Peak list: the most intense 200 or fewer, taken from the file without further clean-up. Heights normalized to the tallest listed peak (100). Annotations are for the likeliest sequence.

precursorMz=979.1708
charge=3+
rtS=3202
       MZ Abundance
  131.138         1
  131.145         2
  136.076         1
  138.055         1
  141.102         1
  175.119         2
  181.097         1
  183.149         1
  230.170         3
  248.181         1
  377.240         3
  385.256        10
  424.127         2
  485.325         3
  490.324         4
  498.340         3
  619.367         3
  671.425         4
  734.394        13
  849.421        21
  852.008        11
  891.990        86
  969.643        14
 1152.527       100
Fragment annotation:
175.119  y1
385.256  y3
498.340  y4
969.643  y7
485.325  y7++
671.425  y11++
891.990  y14++
377.240  b1
490.324  b2
619.367  b3
734.394  b4
849.421  b5
1152.527  b8
136.076  immonium Y
230.170  intact tag
131.138  reporter ion
131.145  reporter ion
Peptide: (tmt)-FLEDDTSDPTY(ph)TSALGGK(tmt)IPIR at M+1 - good / (tmt)-FLEDDTSDPT(ph)YTSALGGK(tmt)IPIR at M+1 - speculative
Localization is not certain.
Modified residues: a TMT 6/10/11-plex tag on the N-terminus, phosphorylation on Y11 and a TMT 6/10/11-plex tag on K18; Bond coverage: 11 of 21; Source protein: Ephrin type-B receptor 2 (EPHB2, P29323); Location: 770-791; Protein's organism: Homo sapiens

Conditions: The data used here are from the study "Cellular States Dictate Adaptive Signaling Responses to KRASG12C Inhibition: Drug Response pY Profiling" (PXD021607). Species sampled: Homo sapiens. Sample details: material: KRAS G12C lung cancer cell lines; genotype: KRAS G12C; extract: phosphotyrosine peptide enrichment (anti-pY-1000 and IMAC). The protease here was trypsin. Data were collected on Q Exactive.